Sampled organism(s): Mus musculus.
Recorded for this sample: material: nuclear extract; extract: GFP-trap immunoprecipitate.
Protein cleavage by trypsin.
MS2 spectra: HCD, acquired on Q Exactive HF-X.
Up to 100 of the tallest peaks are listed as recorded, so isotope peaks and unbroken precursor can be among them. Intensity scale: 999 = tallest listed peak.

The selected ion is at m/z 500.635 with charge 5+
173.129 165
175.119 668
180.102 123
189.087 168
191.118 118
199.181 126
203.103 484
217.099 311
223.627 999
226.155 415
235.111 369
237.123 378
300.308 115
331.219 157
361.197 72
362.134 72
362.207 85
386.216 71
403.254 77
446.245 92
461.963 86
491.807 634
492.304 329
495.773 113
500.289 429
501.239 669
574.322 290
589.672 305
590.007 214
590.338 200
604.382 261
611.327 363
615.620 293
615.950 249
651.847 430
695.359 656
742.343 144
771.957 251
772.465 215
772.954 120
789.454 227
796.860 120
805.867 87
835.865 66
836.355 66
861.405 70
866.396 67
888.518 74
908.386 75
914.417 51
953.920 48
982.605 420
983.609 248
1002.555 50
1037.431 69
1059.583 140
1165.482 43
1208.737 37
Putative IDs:
  FDTYKPHQEYFPGRGDDDRR 0.90
Modifications: none
Formula: C110H155N33O35
Cleavages seen: 5 of 19
Source protein: BCLAF1 and THRAP3 family member 3 (Bclaf3, A2AG58)
Precursor neutral mass: 2498.139 Da
Peak labels:
mz,ion
175.119,y1+
223.627,y3++
331.219,y2+
446.245,y3+
615.620,y15+++
615.950,y15+++ iso1
796.860,b13-H2O++
805.867,b13++
914.417,y15-NH3++